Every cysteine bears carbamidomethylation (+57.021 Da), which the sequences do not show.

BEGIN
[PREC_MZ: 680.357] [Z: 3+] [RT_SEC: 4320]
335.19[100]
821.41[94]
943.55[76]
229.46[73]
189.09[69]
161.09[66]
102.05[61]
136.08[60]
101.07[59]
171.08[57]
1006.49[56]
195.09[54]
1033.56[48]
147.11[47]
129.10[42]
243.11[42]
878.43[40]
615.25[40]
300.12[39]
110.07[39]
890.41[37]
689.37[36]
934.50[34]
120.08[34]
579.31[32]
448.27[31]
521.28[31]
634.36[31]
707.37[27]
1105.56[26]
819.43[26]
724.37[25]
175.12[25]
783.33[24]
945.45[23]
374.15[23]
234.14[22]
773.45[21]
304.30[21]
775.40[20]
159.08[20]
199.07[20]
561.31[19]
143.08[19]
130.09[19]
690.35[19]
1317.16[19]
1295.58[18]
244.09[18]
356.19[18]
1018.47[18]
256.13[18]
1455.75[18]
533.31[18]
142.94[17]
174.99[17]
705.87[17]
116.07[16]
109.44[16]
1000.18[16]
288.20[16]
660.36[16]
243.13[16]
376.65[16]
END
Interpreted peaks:
- 147.11: y_1
- 234.14: y_2
- 335.19: y_3
- 448.27: y_4
- 579.31: y_5
- 707.37: y_6
- 821.41: y_7
- 934.50: y_8
- 1033.56: y_9
- 189.09: b_2
- 878.43: b_8
- 1006.49: b_9
- 1105.56: b_10
- 129.10: y_1-H2O
- 130.09: y_1-NH3
- 561.31: y_5-H2O
- 689.37: y_6-H2O
- 690.35: y_6-NH3
- 171.08: b_2-H2O
- 300.12: b_3-H2O
- 161.09: a_2
- 243.11: internal NQ
- 356.19: internal LNQ
- 374.15: internal NQM
- 101.07: immonium Q
- 102.05: immonium E
- 110.07: immonium H
Top candidate: TSEPLHNVQVLNQMITSK
Match confidence: 0.99
Mods: none | Bond coverage: 11 of 17 | From protein: Mitotic checkpoint serine/threonine-protein kinase BUB1 (BUB1, O43683) | Residues: 158-175 | Protein's organism: Homo sapiens | Order taken from the database: T1-S2, E3-V8
Probably mixed in: HAVVNLINYQDDAELATR/3 at m/z 681.35, with y_1 175.12, b_5 521.28, b_6 634.36, y_6 660.36, y_8 890.41, y_9 1018.47, y_11 1295.58

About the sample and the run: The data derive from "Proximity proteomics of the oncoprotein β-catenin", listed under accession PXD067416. In terms of species, the sample is from Homo sapiens. Experimental condition: strain: HEK293T; material: cells, streptavidin pull-down of biotinylated proteins; treatment: biotin; dose: 500 µM biotin; time: 0.5 h biotin labelling; medium: DMEM with 10% fetal bovine serum. Proteins were cut into peptides with trypsin. The instrument was LTQ Orbitrap Velos, and the fragmentation method was HCD.